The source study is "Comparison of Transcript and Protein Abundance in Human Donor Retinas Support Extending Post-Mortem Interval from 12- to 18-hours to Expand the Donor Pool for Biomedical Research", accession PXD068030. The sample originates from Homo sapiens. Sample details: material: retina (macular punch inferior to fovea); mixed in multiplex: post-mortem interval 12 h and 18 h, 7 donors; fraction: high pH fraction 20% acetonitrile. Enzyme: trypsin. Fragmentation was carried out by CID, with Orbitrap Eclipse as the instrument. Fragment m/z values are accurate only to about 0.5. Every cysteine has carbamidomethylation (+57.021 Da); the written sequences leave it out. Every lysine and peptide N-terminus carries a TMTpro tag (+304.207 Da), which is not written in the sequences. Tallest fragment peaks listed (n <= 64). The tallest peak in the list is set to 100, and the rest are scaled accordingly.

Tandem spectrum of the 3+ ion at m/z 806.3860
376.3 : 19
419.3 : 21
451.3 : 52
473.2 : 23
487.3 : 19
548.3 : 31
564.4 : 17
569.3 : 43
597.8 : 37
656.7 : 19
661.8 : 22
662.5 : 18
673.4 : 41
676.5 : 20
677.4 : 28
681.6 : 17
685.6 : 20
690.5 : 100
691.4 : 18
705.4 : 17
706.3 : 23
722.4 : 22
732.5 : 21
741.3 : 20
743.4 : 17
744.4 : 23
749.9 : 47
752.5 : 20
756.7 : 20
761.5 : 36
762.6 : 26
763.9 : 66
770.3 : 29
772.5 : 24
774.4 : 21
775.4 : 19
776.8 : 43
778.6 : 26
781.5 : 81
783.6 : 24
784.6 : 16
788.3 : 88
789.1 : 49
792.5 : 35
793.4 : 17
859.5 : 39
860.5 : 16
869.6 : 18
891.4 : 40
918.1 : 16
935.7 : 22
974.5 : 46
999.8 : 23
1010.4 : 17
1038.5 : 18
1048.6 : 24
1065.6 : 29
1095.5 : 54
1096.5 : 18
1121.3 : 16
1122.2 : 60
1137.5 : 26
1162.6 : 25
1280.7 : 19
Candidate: APEAWDYGQGFVN[Deamidated]EEMIR
Confidence in the match: secure
Calculated mass: 2416.1330 Da | Explained intensity: 41% | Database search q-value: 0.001 | Order taken from the database: P2-A4, G8-Q9
Marked peaks: 419.3 y(3), 548.3 y(4), 677.4 y(5), 792.5 y(6), 891.4 y(7), 1038.5 y(8), 1095.5 y(9), 1280.7 y(11), 722.4 y(12)++, 376.3 b(1), 673.4 b(4), 859.5 b(5), 974.5 b(6), 1137.5 b(7), 661.8 b(9)++, 690.5 b(10)++, 763.9 b(11)++, 935.7 b(14)++, 1065.6 b(16)++, 1122.2 b(17)++, 793.4 y(6) isotope, 860.5 b(5) isotope, 1096.5 y(9) isotope